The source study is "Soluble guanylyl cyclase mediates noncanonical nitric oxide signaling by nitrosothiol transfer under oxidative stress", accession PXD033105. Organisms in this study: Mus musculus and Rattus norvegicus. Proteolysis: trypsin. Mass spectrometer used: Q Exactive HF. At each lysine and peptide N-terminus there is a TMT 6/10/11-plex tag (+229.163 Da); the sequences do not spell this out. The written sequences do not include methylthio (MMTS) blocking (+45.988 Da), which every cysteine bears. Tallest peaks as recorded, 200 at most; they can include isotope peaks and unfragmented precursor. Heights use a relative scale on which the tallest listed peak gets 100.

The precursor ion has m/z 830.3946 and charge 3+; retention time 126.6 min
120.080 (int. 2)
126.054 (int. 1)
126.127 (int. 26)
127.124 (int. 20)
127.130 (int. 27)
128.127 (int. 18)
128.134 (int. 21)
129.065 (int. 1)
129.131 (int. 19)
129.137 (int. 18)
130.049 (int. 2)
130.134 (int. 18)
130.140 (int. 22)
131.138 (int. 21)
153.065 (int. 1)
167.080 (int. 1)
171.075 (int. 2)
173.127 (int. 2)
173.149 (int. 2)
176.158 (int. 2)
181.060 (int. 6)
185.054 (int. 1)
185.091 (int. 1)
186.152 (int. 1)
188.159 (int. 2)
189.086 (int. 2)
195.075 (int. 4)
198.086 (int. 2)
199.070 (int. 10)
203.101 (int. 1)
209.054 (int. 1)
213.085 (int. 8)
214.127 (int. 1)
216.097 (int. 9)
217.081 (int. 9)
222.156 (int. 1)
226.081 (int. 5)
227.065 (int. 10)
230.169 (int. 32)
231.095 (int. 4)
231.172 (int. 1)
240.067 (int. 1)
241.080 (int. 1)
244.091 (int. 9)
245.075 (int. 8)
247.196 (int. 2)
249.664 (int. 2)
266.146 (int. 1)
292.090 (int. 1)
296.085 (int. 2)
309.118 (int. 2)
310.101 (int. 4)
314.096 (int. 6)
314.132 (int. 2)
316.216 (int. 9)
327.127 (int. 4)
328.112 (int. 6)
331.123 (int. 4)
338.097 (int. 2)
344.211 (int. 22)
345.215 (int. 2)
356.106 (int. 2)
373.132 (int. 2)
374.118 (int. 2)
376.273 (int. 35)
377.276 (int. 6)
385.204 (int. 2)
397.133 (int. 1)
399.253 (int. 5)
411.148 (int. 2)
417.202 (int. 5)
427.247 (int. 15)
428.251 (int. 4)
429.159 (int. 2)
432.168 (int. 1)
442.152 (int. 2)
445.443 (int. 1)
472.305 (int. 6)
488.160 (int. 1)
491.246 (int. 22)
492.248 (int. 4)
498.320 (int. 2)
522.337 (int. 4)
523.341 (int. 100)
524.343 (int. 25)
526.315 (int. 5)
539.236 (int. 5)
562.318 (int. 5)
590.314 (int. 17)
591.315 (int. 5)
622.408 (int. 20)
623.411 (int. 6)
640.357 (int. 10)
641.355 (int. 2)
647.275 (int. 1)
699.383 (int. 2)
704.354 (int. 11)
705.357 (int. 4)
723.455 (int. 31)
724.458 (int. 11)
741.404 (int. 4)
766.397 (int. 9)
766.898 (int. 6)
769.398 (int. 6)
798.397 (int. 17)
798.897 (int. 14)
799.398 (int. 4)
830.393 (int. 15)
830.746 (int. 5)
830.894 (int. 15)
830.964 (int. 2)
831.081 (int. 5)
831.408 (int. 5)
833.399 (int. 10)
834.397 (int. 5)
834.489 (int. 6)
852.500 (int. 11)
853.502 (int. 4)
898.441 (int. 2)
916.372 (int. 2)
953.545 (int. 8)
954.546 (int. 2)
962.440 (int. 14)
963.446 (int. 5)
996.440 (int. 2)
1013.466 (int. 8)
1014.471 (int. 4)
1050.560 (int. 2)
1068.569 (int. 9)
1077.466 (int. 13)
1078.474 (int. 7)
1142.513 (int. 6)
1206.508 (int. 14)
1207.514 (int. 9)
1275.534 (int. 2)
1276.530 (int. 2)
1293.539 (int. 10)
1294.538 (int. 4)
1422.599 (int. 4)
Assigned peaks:
376.273	y1
523.341	y2
622.408	y3
723.455	y4
852.500	y5
953.545	y6
1068.569	y7
344.211	b1
491.246	b2
590.314	b3
704.354	b4
833.399	b5
962.440	b6
1077.466	b7
1206.508	b8
1293.539	b9
834.489	y5-H2O
1050.560	y7-H2O
427.247	b2-CH4SO
526.315	b3-CH4SO
640.357	b4-CH4SO
769.398	b5-CH4SO
898.441	b6-CH4SO
1013.466	b7-CH4SO
1142.513	b8-CH4SO
1275.534	b9-H2O
316.216	a1
562.318	a3
830.393	prec(3+)
189.086	ES-CO internal
198.086	SQ-H2O internal
199.070	ES-H2O internal
203.101	TE-CO internal
213.085	TE-H2O internal
216.097	SQ internal
217.081	ES internal
226.081	NE-H2O internal
227.065	ED-H2O internal
231.095	TE internal
244.091	NE internal
245.075	ED internal
331.123	SQD internal
356.106	EED-H2O internal
373.132	NEE internal
374.118	EED internal
432.168	SQDT internal
488.160	NEED internal
120.080	immonium F
230.169	cleaved tag
126.127	reporter ion
127.124	reporter ion
127.130	reporter ion
128.127	reporter ion
128.134	reporter ion
129.131	reporter ion
129.137	reporter ion
130.134	reporter ion
130.140	reporter ion
131.138	reporter ion
231.172	cleaved tag isotope
345.215	b1 isotope
377.276	y1 isotope
428.251	b2-CH4SO isotope
492.248	b2 isotope
524.343	y2 isotope
591.315	b3 isotope
623.411	y3 isotope
641.355	b4-CH4SO isotope
705.357	b4 isotope
724.458	y4 isotope
834.397	b5 isotope
853.502	y5 isotope
954.546	y6 isotope
963.446	b6 isotope
1014.471	b7-CH4SO isotope
1078.474	b7 isotope
1207.514	b8 isotope
1276.530	b9-H2O isotope
1294.538	b9 isotope
Best candidate: NM(ox)VNEEDESQDTETVFK (0.99)
Mods: oxidation on M2; Chemical formula: C98[13C]8H167N23[15N]2O41S; Calculated monoisotopic mass: 2488.1681 Da; Mass error: -2.5 ppm; Matched intensity: 81%; Measured neutral mass: 2488.162 Da; Residues whose order the peaks leave open: none